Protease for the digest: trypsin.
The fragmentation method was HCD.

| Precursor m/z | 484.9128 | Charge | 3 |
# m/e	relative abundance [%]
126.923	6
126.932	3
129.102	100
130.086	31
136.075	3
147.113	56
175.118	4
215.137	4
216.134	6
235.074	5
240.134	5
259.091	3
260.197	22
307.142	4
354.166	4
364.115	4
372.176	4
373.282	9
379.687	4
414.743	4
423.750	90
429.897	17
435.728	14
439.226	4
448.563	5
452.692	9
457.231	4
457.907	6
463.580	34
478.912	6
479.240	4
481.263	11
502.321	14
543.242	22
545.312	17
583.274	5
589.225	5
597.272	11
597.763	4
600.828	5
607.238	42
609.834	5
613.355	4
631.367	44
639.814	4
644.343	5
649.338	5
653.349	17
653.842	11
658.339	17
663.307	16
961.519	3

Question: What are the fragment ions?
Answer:
| m/z | ion |
|---|---|
| 147.113 | y1 +K |
| 260.197 | y2 +L |
| 373.282 | y3 +I |
| 502.321 | y4 +E |
| 631.367 | y5 +E |
| 423.750 | y7²⁺ +SK |
| 961.519 | y8 +D |
| 481.263 | y8²⁺ |
| 545.312 | y9²⁺ +K |
| 609.834 | y10²⁺ +E |
| 653.349 | y11²⁺ +S |
| 235.074 | b2 +M[Oxidation]S |
| 364.115 | b3 +E |
| 607.238 | b5 +KD |
| 597.272 | b10²⁺ |
| 129.102 | y1-H2O |
| 130.086 | y1-NH3 |
| 613.355 | y5-H2O |
| 414.743 | y7-H2O²⁺ |
| 600.828 | y10-H2O²⁺ |
| 644.343 | y11-H2O²⁺ |
| 543.242 | b5-CH4SO |
| 589.225 | b5-H2O |
| 463.580 | p-CH4SO³⁺ |
| 478.912 | p-H2O³⁺ |
| 479.240 | p-NH3³⁺ |
| 216.134 | internal-SK |
| 259.091 | internal-EE |
| 354.166 | internal-EEI-H2O |
| 372.176 | internal-EEI |

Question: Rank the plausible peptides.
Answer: M[Oxidation]SEKDSKEEILK 99%

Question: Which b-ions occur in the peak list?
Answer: b2, b3, b5 and b10.

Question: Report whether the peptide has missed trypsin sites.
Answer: Missed cleavage count: 2; located after K4 and K7.

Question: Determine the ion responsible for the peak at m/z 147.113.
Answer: The ion y1 gives the peak at m/z 147.113; it corresponds to the last residue (K), charge 1+.